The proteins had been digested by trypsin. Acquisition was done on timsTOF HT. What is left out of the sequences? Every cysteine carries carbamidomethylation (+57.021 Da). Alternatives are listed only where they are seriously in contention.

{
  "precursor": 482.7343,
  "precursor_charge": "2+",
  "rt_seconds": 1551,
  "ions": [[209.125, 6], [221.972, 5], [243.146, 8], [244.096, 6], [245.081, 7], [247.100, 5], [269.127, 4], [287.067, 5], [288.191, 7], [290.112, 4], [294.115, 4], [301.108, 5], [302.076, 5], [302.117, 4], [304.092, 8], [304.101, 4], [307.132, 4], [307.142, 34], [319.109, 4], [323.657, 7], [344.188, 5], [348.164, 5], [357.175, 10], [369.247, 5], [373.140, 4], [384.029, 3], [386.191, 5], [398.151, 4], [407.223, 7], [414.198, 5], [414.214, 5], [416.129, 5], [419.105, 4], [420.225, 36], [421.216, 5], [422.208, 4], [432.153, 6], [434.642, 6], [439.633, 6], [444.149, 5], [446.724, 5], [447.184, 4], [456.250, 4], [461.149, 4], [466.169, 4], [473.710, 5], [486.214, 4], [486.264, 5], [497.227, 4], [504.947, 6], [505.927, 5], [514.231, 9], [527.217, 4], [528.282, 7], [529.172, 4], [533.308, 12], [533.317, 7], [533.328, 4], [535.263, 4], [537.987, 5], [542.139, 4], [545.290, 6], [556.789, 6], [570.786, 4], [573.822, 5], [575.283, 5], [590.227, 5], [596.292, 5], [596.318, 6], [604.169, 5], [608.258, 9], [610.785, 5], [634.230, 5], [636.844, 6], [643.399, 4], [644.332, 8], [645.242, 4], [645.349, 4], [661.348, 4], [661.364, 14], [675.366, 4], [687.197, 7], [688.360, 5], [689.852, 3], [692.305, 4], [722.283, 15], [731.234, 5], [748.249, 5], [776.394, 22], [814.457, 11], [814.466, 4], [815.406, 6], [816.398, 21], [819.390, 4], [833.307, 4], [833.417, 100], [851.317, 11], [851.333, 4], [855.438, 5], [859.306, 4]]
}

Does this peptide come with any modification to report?
Nope.

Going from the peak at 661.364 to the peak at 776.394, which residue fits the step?
The match is aspartate (D): gap 115.030, residue mass 115.027.

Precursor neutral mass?
963.454 Da, where the mass equals 2 times (m/z − 1.00728).

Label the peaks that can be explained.
307.14 y2 +CK; 420.23 y3 +I; 533.31 y4 +I; 661.36 y5 +Q; 776.39 y6 +D; 833.42 y7 +G; 304.09 b3 +MGD; 432.15 b4 +Q; 290.11 y2-NH3; 815.41 y7-H2O; 357.18 int DQI; 414.20 int GDQI

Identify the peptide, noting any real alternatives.
MGDQIICK
Assignment confidence: 0.99

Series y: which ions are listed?
y2, y3, y4, y5, y6 and y7.

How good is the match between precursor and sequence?
m/z (calc) = 482.7332; error = +2.4 ppm.